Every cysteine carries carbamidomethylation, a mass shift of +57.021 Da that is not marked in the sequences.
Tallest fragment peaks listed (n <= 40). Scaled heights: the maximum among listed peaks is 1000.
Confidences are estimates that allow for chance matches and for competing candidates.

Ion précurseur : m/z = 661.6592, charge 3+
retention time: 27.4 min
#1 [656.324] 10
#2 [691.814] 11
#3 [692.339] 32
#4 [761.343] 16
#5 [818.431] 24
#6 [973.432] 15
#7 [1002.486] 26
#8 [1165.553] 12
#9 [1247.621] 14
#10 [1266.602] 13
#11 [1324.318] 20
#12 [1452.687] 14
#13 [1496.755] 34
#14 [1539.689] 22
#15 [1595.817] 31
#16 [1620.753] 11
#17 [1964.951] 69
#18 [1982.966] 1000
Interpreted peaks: y8 at 818.431, y12^2 at 692.339, y13 at 1496.755, y14 at 1595.817, b8 at 1002.486, b9 at 1165.553, b10 at 1266.602, b13 at 1539.689, b13-18^2 at 761.343, b14-18 at 1620.753, parent at 1982.966
Rank 1: (-17.03)-QFEVLHQHYTDASVPTK, probable
Chemical formula: C90H131N23O28 | Theoretical neutral mass: 1981.9534 Da | Precursor error: +1.2 ppm | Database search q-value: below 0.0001 | Order not fixed by the main ion series: Q1-E3, H6-H8, D11-S13, V14-K17

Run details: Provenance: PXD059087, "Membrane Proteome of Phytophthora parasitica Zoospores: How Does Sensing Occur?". Sample source (organism): Phytophthora nicotianae. The proteins underwent trypsin digestion. Instrument for these spectra: timsTOF Pro.